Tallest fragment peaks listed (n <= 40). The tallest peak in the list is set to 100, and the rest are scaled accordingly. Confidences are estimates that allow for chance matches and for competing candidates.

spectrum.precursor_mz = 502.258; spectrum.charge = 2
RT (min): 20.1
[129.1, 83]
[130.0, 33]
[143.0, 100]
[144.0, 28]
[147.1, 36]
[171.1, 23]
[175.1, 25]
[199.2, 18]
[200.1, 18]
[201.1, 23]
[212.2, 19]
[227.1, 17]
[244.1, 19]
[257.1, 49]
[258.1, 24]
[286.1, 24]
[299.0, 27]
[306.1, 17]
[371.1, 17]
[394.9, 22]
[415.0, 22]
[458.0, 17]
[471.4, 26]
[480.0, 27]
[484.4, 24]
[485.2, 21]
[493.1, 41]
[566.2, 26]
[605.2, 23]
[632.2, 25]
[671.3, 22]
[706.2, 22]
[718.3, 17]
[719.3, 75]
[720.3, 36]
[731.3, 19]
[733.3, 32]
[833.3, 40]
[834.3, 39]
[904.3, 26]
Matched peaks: 147.1 [y1] | 605.2 [y6] | 718.3 [y7] | 833.3 [y8] | 904.3 [y9] | 171.1 [b2] | 286.1 [b3] | 129.1 [y1-H2O] | 244.1 [y2-NH3] | 143.0 [a2] | 493.1 [p-H2O++]
First choice: VADIESAGNK
Posterior probability: 99%
Elemental formula: C41H70N12O17; Theoretical neutral mass: 1002.4982 Da; Protein match: Spectrin alpha chain (A0A913XIN2); Organism: Exaiptasia diaphana

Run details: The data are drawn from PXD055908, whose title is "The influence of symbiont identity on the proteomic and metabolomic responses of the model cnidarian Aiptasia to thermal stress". Organism of origin: Exaiptasia diaphana. Experimental condition: material: host tissue fraction (symbionts removed). The peptides come from proteins digested with trypsin. Recorded with HCD fragmentation (instrument: Orbitrap Fusion Lumos). Fragment masses are of low resolution, good to about 0.5 m/z.